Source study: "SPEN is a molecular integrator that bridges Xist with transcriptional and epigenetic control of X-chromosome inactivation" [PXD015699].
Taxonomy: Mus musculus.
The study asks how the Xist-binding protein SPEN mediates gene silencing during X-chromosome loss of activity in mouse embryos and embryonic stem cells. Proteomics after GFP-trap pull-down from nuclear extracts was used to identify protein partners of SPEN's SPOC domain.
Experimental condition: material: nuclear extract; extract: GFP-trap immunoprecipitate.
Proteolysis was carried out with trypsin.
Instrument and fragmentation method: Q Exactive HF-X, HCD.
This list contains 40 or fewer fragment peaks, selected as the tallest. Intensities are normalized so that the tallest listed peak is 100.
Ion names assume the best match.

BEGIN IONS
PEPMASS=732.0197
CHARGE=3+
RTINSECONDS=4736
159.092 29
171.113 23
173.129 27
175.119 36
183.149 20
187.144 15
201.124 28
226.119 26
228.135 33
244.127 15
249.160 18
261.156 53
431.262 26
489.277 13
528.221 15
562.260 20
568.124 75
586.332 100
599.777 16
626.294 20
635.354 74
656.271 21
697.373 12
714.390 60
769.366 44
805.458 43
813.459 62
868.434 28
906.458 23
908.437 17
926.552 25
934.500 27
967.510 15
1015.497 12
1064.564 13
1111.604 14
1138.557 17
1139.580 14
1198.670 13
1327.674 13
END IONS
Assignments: b2 (171.113), int GPA (226.119), b3 (228.135), y2-NH3 (244.127), y2 (261.156), y4 (431.262), b7-NH3 (626.294), y6 (635.354), y8 (805.458), b10 (868.434), b11-NH3 (908.437), y9 (934.500), y11 (1138.557)
Rank 1: GIGMGNLGPAGMGM[Oxidation]EGIGFGINK
Match confidence: very likely
Other possibilities: none found
Modified residues: oxidation on M14
Monoisotopic mass: 2193.0381 Da
Taxon: Mus musculus
Measured neutral mass: 2193.037 Da
Order not fixed by the main ion series: G1-I2, M4-A10, G11-M12, G13-M14, G16-I17, G18-F19, G20-I21, N22-K23